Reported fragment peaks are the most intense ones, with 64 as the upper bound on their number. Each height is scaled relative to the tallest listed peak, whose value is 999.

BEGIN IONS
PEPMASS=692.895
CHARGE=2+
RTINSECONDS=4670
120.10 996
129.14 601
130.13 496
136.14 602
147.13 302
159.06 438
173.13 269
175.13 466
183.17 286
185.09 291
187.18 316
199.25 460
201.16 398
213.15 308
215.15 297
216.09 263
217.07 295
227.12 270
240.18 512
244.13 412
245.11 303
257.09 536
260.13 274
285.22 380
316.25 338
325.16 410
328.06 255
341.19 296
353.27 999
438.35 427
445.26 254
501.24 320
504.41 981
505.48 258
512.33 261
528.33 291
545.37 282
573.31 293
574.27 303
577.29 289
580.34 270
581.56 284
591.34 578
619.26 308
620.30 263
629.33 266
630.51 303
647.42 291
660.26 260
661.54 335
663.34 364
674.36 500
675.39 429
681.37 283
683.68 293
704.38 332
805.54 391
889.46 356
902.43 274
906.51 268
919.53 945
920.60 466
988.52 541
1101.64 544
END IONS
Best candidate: [Gln->pyro-Glu]-QQLINTLSPFLK
Est. probability: 99%
Formula: C65H105N15O18
Calculated monoisotopic mass: 1383.7762 Da
Intensity explained: 37%
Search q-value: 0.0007
From protein: Dynein axonemal heavy chain 7 (A0A913WS13)
Precursor neutral mass: 1383.775 Da
Fragment assignments: 147.13 y1 +K | 260.13 y2 +L | 504.41 y4 +PF | 591.34 y5 +S | 704.38 y6 +L | 805.54 y7 +T | 919.53 y8 +N | 240.18 b2 +[Gln->pyro-Glu]-QQ | 353.27 b3 +L | 580.34 b5 +IN | 681.37 b6 +T | 129.14 y1-H2O | 325.16 a3 | 438.35 a4 | 573.31 y5-H2O or y10++ | 120.10 imm F | 505.48 y4 isotope | 920.60 y8 isotope

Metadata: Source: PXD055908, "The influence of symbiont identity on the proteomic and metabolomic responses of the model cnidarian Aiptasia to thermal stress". Source species: Exaiptasia diaphana. Digestion was done with trypsin. MS instrument: Orbitrap Fusion Lumos | fragmentation: HCD. Fragment tolerance: 0.5 m/z.